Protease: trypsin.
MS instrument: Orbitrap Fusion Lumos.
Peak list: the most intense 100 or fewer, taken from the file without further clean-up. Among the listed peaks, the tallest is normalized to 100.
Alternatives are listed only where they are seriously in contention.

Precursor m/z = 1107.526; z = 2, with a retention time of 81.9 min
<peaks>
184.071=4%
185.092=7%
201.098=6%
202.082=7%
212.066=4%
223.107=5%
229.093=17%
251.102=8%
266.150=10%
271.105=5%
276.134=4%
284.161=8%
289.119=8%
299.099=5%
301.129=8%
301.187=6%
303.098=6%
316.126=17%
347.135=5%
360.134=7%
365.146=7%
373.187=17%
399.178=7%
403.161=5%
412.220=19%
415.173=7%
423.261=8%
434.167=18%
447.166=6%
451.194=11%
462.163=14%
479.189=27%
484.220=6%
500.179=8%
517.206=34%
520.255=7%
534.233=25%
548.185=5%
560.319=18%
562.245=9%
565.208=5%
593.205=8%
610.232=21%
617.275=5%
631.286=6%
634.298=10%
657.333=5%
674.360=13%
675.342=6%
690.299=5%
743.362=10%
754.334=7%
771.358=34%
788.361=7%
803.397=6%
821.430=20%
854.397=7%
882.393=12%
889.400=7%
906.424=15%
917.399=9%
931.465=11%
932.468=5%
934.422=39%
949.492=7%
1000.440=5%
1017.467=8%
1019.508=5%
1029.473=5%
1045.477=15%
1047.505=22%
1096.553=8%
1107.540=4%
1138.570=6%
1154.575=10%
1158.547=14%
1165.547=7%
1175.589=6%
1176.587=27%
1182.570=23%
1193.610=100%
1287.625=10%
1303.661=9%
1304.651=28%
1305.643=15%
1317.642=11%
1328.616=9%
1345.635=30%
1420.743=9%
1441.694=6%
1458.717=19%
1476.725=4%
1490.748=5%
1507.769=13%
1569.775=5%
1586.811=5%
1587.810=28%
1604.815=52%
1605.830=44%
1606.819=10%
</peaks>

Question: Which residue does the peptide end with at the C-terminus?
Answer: Residue: lysine (K).

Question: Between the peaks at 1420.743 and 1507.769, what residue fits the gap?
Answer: They sit 87.026 apart, and that matches serine (S) (residue mass 87.032).

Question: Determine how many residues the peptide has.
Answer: Number of residues: 18.

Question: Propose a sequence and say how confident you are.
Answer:
1. YSNNMPSVQPFQFNHYIK | 99%

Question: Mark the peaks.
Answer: [(223.107, "a2"), (251.102, "b2"), (266.150, "internal-PSV-H2O"), (284.161, "internal-PSV"), (316.126, "internal-SNN"), (347.135, "b3-H2O"), (360.134, "internal-NNM"), (365.146, "b3"), (373.187, "internal-QPF"), (399.178, "internal-FNH"), (412.220, "internal-PSVQ"), (415.173, "internal-NHY"), (423.261, "y3"), (447.166, "internal-SNNM"), (451.194, "a4"), (462.163, "b4-NH3"), (479.189, "b4"), (520.255, "internal-PFQF"), (560.319, "y4"), (562.245, "internal-FNHY"), (593.205, "b5-NH3"), (610.232, "b5"), (634.298, "internal-PFQFN"), (657.333, "y5-NH3"), (674.360, "y5"), (771.358, "internal-PFQFNH"), (821.430, "y6"), (949.492, "y7"), (1096.553, "y8"), (1176.587, "y9-NH3"), (1193.610, "y9"), (1304.651, "y10-NH3"), (1420.743, "y11"), (1490.748, "y12-NH3"), (1507.769, "y12"), (1586.811, "y13-H2O"), (1587.810, "y13-NH3"), (1604.815, "y13"), (1605.830, "y13 isotope")]

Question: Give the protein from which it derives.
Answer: Hemocyanin/hexamerin middle domain-containing protein (g.21749, A0A1B6FNL6, Cuerna arida), residues 294 to 311.

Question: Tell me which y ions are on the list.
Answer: y3, y4, y5, y6, y7, y8, y9, y11, y12 and y13.

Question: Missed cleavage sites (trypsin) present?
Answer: No.

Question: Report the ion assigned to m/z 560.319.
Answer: At m/z 560.319: y4, corresponding to the last 4 residues (HYIK), charge 1+.